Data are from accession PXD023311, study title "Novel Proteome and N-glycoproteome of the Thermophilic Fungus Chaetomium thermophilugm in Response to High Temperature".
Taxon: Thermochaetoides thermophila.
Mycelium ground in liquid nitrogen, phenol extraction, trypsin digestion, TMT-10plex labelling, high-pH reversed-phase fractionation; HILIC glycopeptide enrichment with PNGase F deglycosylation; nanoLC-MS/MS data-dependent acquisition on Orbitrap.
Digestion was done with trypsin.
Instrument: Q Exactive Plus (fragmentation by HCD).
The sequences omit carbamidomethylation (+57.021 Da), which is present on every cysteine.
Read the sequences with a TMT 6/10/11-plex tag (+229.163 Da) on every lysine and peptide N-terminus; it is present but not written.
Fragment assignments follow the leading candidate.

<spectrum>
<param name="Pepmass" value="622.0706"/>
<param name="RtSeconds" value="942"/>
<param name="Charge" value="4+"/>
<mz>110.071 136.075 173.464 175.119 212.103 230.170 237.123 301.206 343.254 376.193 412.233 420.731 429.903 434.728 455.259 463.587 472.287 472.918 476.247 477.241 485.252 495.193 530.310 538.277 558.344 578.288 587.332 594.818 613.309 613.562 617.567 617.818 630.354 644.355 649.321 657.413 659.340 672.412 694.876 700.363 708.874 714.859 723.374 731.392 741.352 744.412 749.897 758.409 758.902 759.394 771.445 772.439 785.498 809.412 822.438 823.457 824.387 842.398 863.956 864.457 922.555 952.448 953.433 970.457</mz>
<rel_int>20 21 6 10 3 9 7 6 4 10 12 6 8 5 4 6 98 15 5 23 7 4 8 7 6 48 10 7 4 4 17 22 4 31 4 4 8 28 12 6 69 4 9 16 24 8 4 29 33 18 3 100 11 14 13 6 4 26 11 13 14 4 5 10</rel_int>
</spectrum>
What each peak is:
y1 +R: 175.119
y3 +SN: 376.193
y4 +T: 477.241
y5 +T: 578.288
y6 +Y: 741.352
y7 +T: 842.398
y8 +Q: 970.457
b1 +I: 343.254
b4 +ITD: 672.412
b5 +L: 785.498
b6 +H: 922.555
b7²⁺ +H: 530.310
b8²⁺ +N: 587.332
b9²⁺ +N: 644.355
b9³⁺: 429.903
b10²⁺ +E: 708.874
b10³⁺: 472.918
b11²⁺ +V: 758.409
b12²⁺ +Q: 822.438
y7-H2O: 824.387
y8-H2O: 952.448
y8-NH3: 953.433
b10-NH3²⁺: 700.363
b11-NH3²⁺: 749.897
b13-H2O²⁺: 863.956
precursor-H2O⁴⁺: 617.567
precursor-NH3⁴⁺: 617.818
internal-HNNE: 495.193
immonium H: 110.071
immonium Y: 136.075
intact tag: 230.170
b13-H2O²⁺+i: 864.457
Best hit: IITDLHHNNEVQTYTTSNR
Estimated probability: 0.99
Alternatives: n/a
Mods: only the fixed ones
Mass error: -1.1 ppm
Intensity explained: 55%
Bond coverage: 15 of 18
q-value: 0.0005
Precursor neutral mass: 2484.253 Da